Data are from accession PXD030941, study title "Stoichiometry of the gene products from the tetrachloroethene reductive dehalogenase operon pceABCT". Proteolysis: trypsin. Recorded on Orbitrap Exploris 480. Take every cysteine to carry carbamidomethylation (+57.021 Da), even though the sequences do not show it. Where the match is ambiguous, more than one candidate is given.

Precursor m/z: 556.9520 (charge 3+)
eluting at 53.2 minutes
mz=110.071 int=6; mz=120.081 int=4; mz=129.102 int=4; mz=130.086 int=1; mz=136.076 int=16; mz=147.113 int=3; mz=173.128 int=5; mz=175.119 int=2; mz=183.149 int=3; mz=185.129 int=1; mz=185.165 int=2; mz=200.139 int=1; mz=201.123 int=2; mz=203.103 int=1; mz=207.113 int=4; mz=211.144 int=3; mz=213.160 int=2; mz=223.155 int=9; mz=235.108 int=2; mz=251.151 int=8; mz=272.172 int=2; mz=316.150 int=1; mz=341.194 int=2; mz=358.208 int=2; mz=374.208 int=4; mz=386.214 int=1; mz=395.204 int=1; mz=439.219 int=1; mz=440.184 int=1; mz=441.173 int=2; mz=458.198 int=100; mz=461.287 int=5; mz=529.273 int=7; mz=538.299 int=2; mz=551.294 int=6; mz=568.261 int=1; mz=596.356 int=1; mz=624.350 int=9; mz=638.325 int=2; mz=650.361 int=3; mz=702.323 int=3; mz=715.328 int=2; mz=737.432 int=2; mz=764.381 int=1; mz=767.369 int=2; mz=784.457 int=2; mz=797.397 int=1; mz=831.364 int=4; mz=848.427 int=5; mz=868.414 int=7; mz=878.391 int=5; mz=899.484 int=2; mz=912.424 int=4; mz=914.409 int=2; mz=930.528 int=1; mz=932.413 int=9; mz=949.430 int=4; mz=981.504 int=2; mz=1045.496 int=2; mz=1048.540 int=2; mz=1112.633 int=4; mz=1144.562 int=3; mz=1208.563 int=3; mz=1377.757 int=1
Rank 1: HIPIYITEDM(ox)VGHK
Conf.: confident
PTMs: oxidation on M10
Elemental formula: C75H117N19O22S
Calculated monoisotopic mass: 1667.8341 Da
Explained intensity: 70%
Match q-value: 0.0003
Precursor neutral mass: 1667.834 Da
Order taken from the database: H1-I2, P3-I4, D9-V11, G12-H13
Annotated peaks:
imm(H): 110.071
y1-H2O: 129.102
y1-NH3: 130.086
imm(Y): 136.076
y1: 147.113
int IP-CO: 183.149
int IP: 211.144
a2: 223.155
b2: 251.151
y3: 341.194
int PIY: 374.208
y8-NH3++: 458.198
b4: 461.287
a5: 596.356
b5: 624.350
y6-CH4SO: 638.325
y6: 702.323
b6: 737.432
y7-CH4SO: 767.369
y7: 831.364
y8-CH4SO: 868.414
y8-H2O: 914.409
y8: 932.413
y9-CH4SO: 981.504
y9: 1045.496
y10-CH4SO: 1144.562
y10: 1208.563
Probably mixed in: YAYFEYEK [z=2] - b2 235.108, y3 439.219, y4 568.261, y5 715.328, y6 878.391, y7 949.430